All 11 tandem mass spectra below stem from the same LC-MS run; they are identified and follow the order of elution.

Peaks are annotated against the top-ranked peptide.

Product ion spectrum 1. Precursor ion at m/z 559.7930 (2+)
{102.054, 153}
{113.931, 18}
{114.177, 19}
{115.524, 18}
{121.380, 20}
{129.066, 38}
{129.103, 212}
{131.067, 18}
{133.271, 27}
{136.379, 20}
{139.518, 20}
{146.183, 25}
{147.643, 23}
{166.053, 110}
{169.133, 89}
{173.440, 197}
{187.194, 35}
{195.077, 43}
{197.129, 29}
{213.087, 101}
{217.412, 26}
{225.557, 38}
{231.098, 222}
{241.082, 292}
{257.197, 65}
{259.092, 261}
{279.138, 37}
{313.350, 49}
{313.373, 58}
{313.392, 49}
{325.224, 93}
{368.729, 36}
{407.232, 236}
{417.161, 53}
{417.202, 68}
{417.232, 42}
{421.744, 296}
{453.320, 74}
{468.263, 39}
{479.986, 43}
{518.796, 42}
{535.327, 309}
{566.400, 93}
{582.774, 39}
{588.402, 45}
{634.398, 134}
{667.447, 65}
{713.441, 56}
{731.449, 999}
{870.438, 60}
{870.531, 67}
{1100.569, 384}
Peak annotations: 102.054 = a1, 166.053 = y1, 169.133 = int. PV-CO, 197.129 = int. PV, 231.098 = a2, 241.082 = b2-H2O, 257.197 = int. KK, 259.092 = b2, 279.138 = y2, 325.224 = int. PVK, 407.232 = y3, 421.744 = y7-H2O 2+, 453.320 = int. PVKK, 468.263 = b8-H2O 2+, 535.327 = y4, 566.400 = int. PVKKI, 634.398 = y5, 667.447 = y6-CH4SO, 731.449 = y6
Ranking:
#1 EEEPVKKIM[+15.9949] [0.99]
Modifications: oxidation on M9 | Monoisotopic mass: 1117.5689 Da | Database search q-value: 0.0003

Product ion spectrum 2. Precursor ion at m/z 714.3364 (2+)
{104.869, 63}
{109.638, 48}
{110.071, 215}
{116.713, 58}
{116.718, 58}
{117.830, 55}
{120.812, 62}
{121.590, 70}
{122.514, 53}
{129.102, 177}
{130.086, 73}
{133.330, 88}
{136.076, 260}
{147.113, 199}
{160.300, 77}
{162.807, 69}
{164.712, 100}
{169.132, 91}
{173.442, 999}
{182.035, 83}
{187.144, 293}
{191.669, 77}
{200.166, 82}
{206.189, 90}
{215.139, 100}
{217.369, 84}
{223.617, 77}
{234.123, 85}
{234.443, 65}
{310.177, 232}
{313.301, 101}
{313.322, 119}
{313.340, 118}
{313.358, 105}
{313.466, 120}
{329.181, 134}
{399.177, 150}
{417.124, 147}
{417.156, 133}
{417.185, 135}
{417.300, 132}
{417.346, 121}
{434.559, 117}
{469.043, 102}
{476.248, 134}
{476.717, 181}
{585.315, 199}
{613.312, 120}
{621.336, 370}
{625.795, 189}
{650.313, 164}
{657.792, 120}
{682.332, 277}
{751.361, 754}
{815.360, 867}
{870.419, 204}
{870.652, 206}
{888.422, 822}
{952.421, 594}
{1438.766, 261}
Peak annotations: 110.071 = immonium H, 129.102 = y1-H2O, 130.086 = y1-NH3, 136.076 = immonium Y, 147.113 = y1, 187.144 = a2, 215.139 = b2, 310.177 = y2, 329.181 = b3, 399.177 = y6-H2O 2+, 476.248 = b4, 476.717 = y7 2+, 585.315 = a5, 613.312 = b5, 625.795 = y10-CH4SO 2+, 650.313 = y5-CH4SO, 657.792 = y10 2+, 682.332 = parent-CH4SO 2+, 751.361 = y6-CH4SO, 815.360 = y6, 888.422 = y7-CH4SO, 952.421 = y7
Ranking:
#1 ITNFHTEQM[+15.9949]YK [0.99]
Modifications: oxidation on M9 | Monoisotopic mass: 1426.6551 Da | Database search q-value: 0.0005

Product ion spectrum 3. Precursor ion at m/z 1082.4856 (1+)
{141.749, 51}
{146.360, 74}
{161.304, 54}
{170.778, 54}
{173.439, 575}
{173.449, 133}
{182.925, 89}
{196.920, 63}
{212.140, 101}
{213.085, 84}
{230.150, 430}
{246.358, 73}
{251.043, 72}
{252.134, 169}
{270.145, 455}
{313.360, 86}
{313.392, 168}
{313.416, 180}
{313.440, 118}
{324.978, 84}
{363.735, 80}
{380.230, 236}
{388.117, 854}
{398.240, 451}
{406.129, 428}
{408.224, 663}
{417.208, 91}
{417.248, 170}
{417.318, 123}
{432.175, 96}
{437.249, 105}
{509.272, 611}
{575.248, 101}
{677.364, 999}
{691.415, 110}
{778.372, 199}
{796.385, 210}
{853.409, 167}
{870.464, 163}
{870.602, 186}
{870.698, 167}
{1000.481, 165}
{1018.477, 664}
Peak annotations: 252.134 = int. PAT-H2O, 270.145 = int. PAT, 398.240 = int. PATK, 406.129 = b3, 408.224 = y4, 509.272 = y5, 677.364 = y7, 796.385 = b8-CH4SO, 853.409 = b9-CH4SO
Ranking:
#1 EEM[+15.9949]PATKGGF [0.90]
Modifications: oxidation on M3 | Monoisotopic mass: 1081.4750 Da | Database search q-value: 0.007

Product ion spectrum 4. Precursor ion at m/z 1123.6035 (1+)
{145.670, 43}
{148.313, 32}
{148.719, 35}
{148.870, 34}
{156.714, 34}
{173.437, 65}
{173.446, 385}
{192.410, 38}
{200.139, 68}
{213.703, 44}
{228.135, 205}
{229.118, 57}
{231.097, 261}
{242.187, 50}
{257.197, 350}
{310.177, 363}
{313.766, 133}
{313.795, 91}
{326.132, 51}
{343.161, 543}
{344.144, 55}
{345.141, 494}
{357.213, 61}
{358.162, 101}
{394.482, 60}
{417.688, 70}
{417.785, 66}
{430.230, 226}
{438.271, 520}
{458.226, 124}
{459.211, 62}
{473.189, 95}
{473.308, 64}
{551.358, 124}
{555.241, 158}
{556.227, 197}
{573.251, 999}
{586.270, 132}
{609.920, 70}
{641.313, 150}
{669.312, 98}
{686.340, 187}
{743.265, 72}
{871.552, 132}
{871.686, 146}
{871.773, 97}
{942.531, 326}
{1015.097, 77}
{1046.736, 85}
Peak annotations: 200.139 = int. NI-CO, 228.135 = int. NI, 229.118 = int. ID, 231.097 = b2, 242.187 = int. IK, 257.197 = int. KK, 310.177 = y2, 343.161 = int. NID, 345.141 = b3, 357.213 = int. DIK, 430.230 = a4, 438.271 = y3, 458.226 = b4, 551.358 = y4, 555.241 = b5-H2O, 556.227 = b5-NH3, 573.251 = b5, 669.312 = b6-NH3, 686.340 = b6, 942.531 = b8
Ranking:
#1 TENIDIKKY [0.95]
Modifications: none | Monoisotopic mass: 1122.5921 Da | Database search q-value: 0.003

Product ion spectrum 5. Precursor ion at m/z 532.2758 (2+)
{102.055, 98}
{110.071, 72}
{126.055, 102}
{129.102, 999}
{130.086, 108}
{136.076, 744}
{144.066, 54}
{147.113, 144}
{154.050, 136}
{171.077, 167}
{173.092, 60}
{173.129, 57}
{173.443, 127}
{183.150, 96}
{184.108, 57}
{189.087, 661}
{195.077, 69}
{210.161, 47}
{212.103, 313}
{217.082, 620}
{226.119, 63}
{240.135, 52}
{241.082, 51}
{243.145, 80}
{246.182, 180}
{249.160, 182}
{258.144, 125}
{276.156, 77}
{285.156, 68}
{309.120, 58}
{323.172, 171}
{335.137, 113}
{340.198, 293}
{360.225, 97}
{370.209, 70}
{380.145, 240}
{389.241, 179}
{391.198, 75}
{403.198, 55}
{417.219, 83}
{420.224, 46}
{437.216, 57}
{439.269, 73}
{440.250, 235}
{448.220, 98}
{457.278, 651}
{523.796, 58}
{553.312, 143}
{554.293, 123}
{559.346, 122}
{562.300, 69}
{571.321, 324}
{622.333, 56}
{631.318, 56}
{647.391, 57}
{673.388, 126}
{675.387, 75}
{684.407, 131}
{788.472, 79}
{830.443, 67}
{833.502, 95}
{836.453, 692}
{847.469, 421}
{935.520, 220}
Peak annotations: 102.055 = immonium E, 136.076 = immonium Y, 184.108 = int. NP-CO, 189.087 = a2, 212.103 = int. NP, 217.082 = b2, 243.145 = int. NK, 246.182 = y2, 340.198 = int. PNK, 360.225 = y3, 380.145 = b3, 391.198 = int. YLN, 439.269 = y4-H2O, 440.250 = y4-NH3, 457.278 = y4, 554.293 = y5-NH3, 571.321 = y5, 684.407 = y6, 830.443 = y7-NH3, 847.469 = y7
Ranking:
#1 SEYLNPNKV [0.99]
Modifications: none | Monoisotopic mass: 1062.5346 Da | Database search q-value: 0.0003
Likely also present: KVYNGILEK [z=2] - 147.113 = y1, 276.156 = y2, 389.241 = y3, 559.346 = y5, 562.300 = b5, 673.388 = y6, 675.387 = b6, 788.472 = b7, 836.453 = y7, 935.520 = y8

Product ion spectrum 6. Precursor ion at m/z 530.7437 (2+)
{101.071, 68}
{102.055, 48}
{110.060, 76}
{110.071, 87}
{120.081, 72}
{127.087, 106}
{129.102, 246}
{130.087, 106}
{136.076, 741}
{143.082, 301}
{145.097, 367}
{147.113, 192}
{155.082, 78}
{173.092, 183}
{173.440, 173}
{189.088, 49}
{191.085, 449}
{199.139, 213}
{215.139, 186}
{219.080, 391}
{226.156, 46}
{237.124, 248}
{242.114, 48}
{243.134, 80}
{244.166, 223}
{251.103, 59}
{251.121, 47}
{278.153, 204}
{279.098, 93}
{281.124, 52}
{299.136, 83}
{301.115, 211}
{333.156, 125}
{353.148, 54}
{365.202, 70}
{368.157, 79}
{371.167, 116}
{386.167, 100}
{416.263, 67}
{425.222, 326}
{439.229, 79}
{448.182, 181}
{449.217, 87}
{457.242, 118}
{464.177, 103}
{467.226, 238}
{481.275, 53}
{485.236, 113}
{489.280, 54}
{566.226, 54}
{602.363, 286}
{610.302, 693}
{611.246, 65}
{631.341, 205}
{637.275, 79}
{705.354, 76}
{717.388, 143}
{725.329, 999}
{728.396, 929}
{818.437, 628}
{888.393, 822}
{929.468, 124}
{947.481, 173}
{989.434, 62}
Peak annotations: 101.071 = immonium Q, 120.081 = immonium F, 129.102 = y1-H2O, 130.087 = y1-NH3, 136.076 = immonium Y, 145.097 = a2, 147.113 = y1, 155.082 = b2-H2O, 173.092 = b2, 278.153 = y2, 301.115 = int. DGQ, 333.156 = int. GQF, 425.222 = y3, 448.182 = int. DGQF, 464.177 = int. YDGQ, 610.302 = y5, 725.329 = y6, 888.393 = y7, 989.434 = y8
Ranking:
#1 ATYDGQFMK [0.99]
Modifications: none | Monoisotopic mass: 1059.4695 Da | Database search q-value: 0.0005

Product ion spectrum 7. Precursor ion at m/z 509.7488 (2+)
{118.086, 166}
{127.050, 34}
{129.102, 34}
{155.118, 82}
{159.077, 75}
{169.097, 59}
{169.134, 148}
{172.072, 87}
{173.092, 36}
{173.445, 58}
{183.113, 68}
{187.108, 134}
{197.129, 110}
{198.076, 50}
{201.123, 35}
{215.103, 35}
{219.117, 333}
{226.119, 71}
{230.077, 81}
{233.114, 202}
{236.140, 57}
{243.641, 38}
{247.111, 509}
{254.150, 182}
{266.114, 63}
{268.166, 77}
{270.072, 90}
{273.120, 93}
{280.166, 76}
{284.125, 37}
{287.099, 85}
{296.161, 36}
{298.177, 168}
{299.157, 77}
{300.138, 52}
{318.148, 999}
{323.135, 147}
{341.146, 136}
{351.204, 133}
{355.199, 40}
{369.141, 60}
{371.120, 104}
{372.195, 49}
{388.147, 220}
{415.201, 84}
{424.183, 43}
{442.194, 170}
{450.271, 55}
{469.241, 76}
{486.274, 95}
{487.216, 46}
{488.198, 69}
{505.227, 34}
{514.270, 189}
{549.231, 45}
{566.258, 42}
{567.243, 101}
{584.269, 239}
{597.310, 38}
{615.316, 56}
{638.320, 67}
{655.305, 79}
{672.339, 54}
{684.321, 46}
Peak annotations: 118.086 = y1, 159.077 = int. TG, 169.097 = int. AP, 169.134 = int. PV-CO, 172.072 = int. GN, 183.113 = b2-CH4SO, 197.129 = int. PV, 201.123 = int. VT, 215.103 = y2-H2O, 219.117 = a2, 230.077 = int. ND, 233.114 = y2, 247.111 = b2, 254.150 = b3-CH4SO, 268.166 = int. VAP, 273.120 = int. TGN, 280.166 = int. PVT-H2O, 287.099 = int. GND, 298.177 = int. PVT, 300.138 = b3-H2O, 318.148 = b3, 351.204 = b4-CH4SO, 355.199 = int. PVTG, 388.147 = int. TGND, 415.201 = b4, 450.271 = b5-CH4SO, 469.241 = int. PVTGN, 486.274 = a5, 487.216 = y5-H2O, 488.198 = y5-NH3, 505.227 = y5, 514.270 = b5, 584.269 = int. PVTGND, 597.310 = b6-H2O, 615.316 = b6, 672.339 = b7, 684.321 = y7-NH3
Ranking:
#1 M[+15.9949]VAPVTGNDV [0.99]
Modifications: oxidation on M1 | Monoisotopic mass: 1017.4801 Da | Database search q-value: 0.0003

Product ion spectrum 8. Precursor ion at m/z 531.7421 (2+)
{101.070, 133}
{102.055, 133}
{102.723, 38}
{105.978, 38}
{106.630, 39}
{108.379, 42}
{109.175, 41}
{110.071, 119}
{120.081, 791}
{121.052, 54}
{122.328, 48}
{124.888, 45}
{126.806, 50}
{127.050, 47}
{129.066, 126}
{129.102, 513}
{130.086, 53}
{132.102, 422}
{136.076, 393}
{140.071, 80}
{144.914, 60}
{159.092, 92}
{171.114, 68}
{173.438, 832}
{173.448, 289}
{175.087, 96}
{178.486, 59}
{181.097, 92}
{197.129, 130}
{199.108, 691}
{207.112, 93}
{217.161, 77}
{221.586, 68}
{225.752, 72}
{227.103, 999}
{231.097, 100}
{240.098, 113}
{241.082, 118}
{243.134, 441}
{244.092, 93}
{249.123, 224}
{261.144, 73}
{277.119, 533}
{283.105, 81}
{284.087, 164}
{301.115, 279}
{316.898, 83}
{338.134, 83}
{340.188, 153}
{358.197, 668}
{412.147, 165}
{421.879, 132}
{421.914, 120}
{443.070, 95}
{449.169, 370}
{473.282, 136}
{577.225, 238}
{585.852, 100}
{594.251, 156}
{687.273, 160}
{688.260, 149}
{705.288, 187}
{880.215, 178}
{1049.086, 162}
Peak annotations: 101.070 = immonium Q, 102.055 = immonium E, 120.081 = immonium F, 132.102 = y1, 243.134 = y2-H2O, 249.123 = a2, 261.144 = y2, 277.119 = b2, 301.115 = int. GDQ, 340.188 = y3-H2O, 358.197 = y3, 449.169 = b4, 577.225 = b5, 687.273 = b6-H2O, 688.260 = b6-NH3, 705.288 = b6
Ranking:
#1 FEGDQQPEI [0.99]
Modifications: none | Monoisotopic mass: 1061.4666 Da | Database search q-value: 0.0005

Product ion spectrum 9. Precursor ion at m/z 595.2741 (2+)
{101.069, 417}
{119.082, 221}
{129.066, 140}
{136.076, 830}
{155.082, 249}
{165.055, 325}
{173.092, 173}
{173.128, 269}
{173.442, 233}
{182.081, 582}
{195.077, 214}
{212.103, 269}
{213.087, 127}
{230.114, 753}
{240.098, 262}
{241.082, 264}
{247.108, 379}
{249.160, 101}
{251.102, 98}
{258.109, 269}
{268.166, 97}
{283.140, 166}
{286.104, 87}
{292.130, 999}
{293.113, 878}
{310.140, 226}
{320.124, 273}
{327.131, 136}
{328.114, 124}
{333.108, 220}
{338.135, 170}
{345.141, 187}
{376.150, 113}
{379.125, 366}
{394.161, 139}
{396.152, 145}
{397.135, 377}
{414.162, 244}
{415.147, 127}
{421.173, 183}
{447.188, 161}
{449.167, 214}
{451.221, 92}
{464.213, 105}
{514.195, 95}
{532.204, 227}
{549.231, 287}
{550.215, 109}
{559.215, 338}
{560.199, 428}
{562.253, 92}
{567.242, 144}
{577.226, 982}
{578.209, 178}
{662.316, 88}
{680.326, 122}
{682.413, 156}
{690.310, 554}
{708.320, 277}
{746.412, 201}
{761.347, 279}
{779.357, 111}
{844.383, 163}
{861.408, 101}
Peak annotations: 136.076 = immonium Y, 155.082 = int. AT-H2O, 173.092 = int. AT, 182.081 = y1, 230.114 = a2, 240.098 = b2-H2O, 241.082 = b2-NH3, 251.102 = int. SY, 258.109 = b2, 292.130 = y2-H2O, 293.113 = y2-NH3, 310.140 = y2, 320.124 = int. SSY-H2O, 327.131 = b3-H2O, 328.114 = b3-NH3, 338.135 = int. SSY, 345.141 = b3, 394.161 = y3-NH3, 414.162 = b4-H2O, 415.147 = b4-NH3, 451.221 = int. SSYI, 464.213 = y4-H2O, 577.226 = b5-H2O, 578.209 = b5-NH3, 680.326 = a6, 690.310 = b6-H2O, 708.320 = b6, 761.347 = b7-H2O, 779.357 = b7
Ranking:
#1 QESSYIATQY [0.99]
Modifications: none | Monoisotopic mass: 1188.5299 Da | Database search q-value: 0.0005

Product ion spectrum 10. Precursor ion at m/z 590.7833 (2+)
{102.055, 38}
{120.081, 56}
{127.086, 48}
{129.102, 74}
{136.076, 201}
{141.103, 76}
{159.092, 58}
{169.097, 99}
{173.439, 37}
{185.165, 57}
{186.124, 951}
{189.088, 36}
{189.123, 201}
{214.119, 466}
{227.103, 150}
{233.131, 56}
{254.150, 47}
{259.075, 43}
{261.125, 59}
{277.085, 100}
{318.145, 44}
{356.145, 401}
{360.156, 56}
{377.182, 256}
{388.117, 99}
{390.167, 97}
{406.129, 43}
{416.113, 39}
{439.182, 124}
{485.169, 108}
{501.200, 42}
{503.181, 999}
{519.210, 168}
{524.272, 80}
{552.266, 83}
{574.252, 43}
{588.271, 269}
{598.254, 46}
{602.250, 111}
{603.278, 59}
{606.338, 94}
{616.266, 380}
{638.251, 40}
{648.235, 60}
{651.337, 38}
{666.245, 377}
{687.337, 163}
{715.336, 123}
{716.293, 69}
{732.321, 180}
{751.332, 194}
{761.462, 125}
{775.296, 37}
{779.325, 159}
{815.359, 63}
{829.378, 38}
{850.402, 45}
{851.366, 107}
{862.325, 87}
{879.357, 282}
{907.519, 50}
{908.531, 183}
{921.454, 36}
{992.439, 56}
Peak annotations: 102.055 = immonium E, 136.076 = immonium Y, 186.124 = a2, 189.123 = y2, 214.119 = b2, 356.145 = int. PEE, 360.156 = b3-NH3, 377.182 = b3, 388.117 = int. EEM[+15.9949]-H2O, 390.167 = int. YPE, 406.129 = int. EEM[+15.9949], 503.181 = int. PEEM[+15.9949], 519.210 = int. YPEE, 603.278 = b5, 616.266 = int. PEEM[+15.9949]I, 715.336 = int. PEEM[+15.9949]IV, 732.321 = b6, 815.359 = b7-CH4SO, 851.366 = a7, 862.325 = b7-NH3, 879.357 = b7, 992.439 = b8
Ranking:
#1 NVYPEEM[+15.9949]IVA [0.99]
Modifications: oxidation on M7 | Monoisotopic mass: 1179.5482 Da | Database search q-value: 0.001

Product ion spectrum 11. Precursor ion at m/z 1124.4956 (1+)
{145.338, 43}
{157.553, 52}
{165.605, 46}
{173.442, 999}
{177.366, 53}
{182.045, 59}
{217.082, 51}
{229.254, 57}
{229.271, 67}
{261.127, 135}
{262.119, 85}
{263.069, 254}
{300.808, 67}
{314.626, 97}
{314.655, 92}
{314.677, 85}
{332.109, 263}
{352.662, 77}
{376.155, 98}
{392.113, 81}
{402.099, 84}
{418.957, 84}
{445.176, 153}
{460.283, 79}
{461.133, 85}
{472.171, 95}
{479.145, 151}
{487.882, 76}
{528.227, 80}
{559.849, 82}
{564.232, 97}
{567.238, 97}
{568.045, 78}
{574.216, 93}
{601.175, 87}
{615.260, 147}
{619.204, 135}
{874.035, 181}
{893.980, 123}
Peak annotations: 217.082 = b2, 262.119 = y2, 332.109 = b3, 479.145 = b4, 528.227 = b5-CH4SO, 574.216 = b5-H2O, 615.260 = b6-CH4SO
Ranking:
#1 SEDM[+15.9949]LSALGW [0.90]
Modifications: oxidation on M4 | Monoisotopic mass: 1123.4856 Da | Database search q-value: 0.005

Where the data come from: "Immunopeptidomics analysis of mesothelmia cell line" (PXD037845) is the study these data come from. The biological source of the sample is Homo sapiens. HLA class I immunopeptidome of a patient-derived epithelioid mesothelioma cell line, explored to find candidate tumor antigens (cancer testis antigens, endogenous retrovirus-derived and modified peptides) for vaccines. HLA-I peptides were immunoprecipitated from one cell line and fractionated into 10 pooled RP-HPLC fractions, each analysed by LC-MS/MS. The experiment did not involve protease digestion of the sample. Instrument for these spectra: Orbitrap Fusion.